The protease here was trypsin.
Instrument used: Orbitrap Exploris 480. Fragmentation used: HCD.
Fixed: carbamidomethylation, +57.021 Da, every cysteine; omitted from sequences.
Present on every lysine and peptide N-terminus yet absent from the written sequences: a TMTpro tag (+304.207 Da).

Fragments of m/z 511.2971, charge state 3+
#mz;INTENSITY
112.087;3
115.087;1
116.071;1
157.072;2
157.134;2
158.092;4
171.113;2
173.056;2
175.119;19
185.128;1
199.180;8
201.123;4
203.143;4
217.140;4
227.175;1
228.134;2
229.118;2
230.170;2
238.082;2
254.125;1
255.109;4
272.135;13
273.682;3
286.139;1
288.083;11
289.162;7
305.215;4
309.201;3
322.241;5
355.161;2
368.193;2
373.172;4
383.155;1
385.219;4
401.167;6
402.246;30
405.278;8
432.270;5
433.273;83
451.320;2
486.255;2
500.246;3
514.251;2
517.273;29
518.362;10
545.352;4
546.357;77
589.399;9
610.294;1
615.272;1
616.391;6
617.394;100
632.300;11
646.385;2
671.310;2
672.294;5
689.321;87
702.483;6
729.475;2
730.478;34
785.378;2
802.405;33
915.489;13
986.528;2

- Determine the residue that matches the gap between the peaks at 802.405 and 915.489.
  Difference 113.084, in line with leucine or isoleucine (L/I) (residue mass 113.084).

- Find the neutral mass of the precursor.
  1530.869 Da, which is the difference m/z − 1.00728 multiplied by 3.

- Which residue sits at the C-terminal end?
  The residue is arginine (R).

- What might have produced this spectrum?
  QLALIGDDINR
Estimated probability: 99%

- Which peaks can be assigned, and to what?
  - imm R-NH3, 112.087
- internal LA-CO, 157.134
- y1-NH3, 158.092
- internal IG, 171.113
- internal GD, 173.056
- y1, 175.119
- internal LA, 185.128
- internal LI-CO, 199.180
- internal DI-CO, 201.123
- internal LI, 227.175
- internal IN, 228.134
- internal DI, 229.118
- y2-NH3, 272.135
- internal IGD, 286.139
- internal GDD, 288.083
- y2, 289.162
- cleaved tag, 305.215
- y3-NH3, 385.219
- internal IGDD, 401.167
- y3, 402.246
- a1, 405.278
- b1, 433.273
- y4-NH3, 500.246
- y4, 517.273
- a2, 518.362
- b2, 546.357
- a3, 589.399
- y5-NH3, 615.272
- b3, 617.394
- y5, 632.300
- y6-H2O, 671.310
- y6-NH3, 672.294
- y6, 689.321
- a4, 702.483
- b4, 730.478
- y7-NH3, 785.378
- y7, 802.405
- y8, 915.489
- y9, 986.528

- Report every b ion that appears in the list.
  b1, b2, b3 and b4.

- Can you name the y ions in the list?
  y1, y2, y3, y4, y5, y6, y7, y8 and y9.

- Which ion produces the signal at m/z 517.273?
  m/z 517.273: y4, the last 4 residues (DINR), charge 1+.